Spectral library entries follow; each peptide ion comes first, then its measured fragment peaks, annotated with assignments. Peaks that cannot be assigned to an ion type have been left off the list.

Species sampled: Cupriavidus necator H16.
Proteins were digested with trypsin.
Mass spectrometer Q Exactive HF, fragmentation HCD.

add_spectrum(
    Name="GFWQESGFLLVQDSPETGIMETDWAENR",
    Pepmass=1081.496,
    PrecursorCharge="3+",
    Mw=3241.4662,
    ions={227.102: (122, "PE internal"), 228.134: (67, "VQ internal"), 244.093: (81, "QD internal"), 289.162: (219, "y2"), 315.145: (134, "WQ internal"), 328.150: (89, "PET internal"), 331.124: (75, "QDS internal"), 391.176: (67, "b3"), 418.204: (170, "y3"), 489.241: (276, "y4"), 498.257: (60, "PETGI internal"), 648.278: (87, "b5"), 675.321: (389, "y5"), 735.309: (60, "b6"), 790.347: (248, "y6"), 815.863: (82, "y14-18^2"), 824.867: (215, "y14^2"), 891.395: (443, "y7"), 939.398: (114, "b8"), 980.921: (67, "y17-18^2"), 1020.438: (521, "y8"), 1034.473: (62, "b9-18"), 1052.484: (176, "b9"), 1151.477: (999, "y9"), 1165.569: (191, "b10"), 1321.584: (418, "y11"), 1422.629: (272, "y12"), 1551.673: (57, "y13"), 1648.728: (379, "y14"), 1735.759: (110, "y15"), 1850.786: (111, "y16"), 1978.852: (65, "y17")}
)
Estimated probability: 0.99